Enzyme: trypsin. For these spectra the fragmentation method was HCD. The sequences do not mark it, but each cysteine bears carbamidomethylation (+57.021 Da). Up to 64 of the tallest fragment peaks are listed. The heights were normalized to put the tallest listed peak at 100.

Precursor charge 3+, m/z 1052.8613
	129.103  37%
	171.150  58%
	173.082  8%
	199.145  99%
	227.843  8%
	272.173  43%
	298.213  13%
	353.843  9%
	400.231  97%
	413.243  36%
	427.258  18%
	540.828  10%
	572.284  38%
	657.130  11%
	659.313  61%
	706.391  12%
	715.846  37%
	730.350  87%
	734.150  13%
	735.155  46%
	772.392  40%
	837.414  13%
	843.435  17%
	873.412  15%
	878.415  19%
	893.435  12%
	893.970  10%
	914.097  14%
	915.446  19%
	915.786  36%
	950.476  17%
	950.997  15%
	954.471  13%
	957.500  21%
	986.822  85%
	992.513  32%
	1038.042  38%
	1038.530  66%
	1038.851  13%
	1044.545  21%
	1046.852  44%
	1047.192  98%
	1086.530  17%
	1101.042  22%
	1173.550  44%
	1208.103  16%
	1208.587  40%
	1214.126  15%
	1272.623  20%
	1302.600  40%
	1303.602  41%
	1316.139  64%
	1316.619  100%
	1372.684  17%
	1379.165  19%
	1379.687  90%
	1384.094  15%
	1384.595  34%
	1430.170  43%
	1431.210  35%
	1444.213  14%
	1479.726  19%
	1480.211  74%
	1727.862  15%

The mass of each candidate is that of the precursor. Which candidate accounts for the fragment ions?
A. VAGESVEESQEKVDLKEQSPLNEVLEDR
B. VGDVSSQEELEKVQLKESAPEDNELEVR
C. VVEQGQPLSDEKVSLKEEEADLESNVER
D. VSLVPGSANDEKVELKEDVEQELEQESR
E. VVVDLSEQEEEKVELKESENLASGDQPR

Candidate E. Matched b and y ions: 1 for A, 2 for B, 2 for C, 2 for D and 24 for E.

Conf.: confident, 99%
Peak annotations: a2+ = 171.150 | b2+ = 199.145 | y2+ = 272.173 | b3+ = 298.213 | y3+ = 400.231 | b4+ = 413.243 | int VVDL = 427.258 | y5+ = 572.284 | y6+ = 659.313 | y13++ = 715.846 | y7+ = 730.350 | y14++ = 772.392 | y8+ = 843.435 | y17++ = 950.476 | y26+++ = 986.822 | b17++ = 992.513 | prec-H2O+++ = 1046.852 | prec-NH3+++ = 1047.192 | y10+ = 1086.530 | y11+ = 1173.550 | y21++ = 1208.103 | b21++ = 1214.126 | y22++ = 1272.623 | y12+ = 1302.600 | y12+ isotope = 1303.602 | y23++ = 1316.139 | y24++ = 1372.684 | b25++ = 1379.165 | y25++ = 1430.170 | y26++ = 1479.726